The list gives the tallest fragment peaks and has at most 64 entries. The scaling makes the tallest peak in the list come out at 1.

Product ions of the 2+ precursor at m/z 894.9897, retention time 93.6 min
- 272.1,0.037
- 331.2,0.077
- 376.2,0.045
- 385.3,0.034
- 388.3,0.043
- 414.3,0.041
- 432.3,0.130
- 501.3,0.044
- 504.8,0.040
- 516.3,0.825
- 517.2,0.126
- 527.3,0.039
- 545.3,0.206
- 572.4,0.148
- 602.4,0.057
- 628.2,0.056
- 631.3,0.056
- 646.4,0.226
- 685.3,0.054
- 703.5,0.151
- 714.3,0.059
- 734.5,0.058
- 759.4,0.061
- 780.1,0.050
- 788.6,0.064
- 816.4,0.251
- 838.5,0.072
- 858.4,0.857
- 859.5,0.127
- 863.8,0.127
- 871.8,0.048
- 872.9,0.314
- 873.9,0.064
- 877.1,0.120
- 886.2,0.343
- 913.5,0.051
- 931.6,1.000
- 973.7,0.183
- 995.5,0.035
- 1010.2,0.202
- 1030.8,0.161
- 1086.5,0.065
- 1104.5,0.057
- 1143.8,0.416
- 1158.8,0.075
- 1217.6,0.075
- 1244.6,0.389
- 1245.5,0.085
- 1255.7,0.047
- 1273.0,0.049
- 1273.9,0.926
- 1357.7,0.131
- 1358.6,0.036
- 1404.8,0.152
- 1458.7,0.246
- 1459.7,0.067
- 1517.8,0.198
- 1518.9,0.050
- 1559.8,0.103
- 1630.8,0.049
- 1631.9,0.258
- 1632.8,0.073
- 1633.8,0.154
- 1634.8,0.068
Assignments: y2 +PR (272.1), y3 +L (385.3), y4 +M (516.3), y5 +D (631.3), y6 +Q (759.4), y7 +V (858.4), y8 +D (973.7), y9 +L (1086.5), y10 +G (1143.8), y10 2+ (572.4), y11 +T (1244.6), y12 +L (1357.7), y13 +T (1458.7), b1 +(+229.16)-T (331.2), b2 +T (432.3), b3 +L (545.3), b4 +T (646.4), b5 +G (703.5), b6 +L (816.4), b7 +D (931.6), b8 +V (1030.8), b9 +Q (1158.8), b11 +DM (1404.8), b12 +L (1517.8), b2-H2O (414.3), b3-H2O (527.3), b4-H2O (628.2), b5-H2O (685.3), b7-H2O (913.5), b10-H2O (1255.7), a6 (788.6), p-H2O 2+ (886.2), y4 M+1 (517.2), y7 M+1 (859.5), y11 M+1 (1245.5), y12 M+1 (1358.6), y13 M+1 (1459.7), b12 M+1 (1518.9)
Top hit: (+229.16)-TTLTGLDVQDMLPR (prob. 99%)
Formula: C74[13C]4H134N19[15N]O25S
Calculated monoisotopic mass: 1787.9654 Da
Error: -0.3 ppm
Intensity explained: 69%
Cleavages seen: 12 of 13
Protein match: Carbonic anhydrase 6 (CA6, P23280)
Protein's organism: Homo sapiens

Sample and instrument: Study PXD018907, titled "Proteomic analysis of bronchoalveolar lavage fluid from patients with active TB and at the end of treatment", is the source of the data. The sample was obtained from Homo sapiens. Sample conditions: material: bronchoalveolar lavage fluid supernatant; mixed groups: active TB pretreatment and end of treatment in one TMT set; extract: albumin and IgG depleted, C18 StageTip fractionated peptides; fraction: fraction 5. Peptides were generated by digestion with trypsin. Fragment spectra were generated by CID and measured on Orbitrap Fusion Lumos. Fragment tolerance: 0.5 m/z.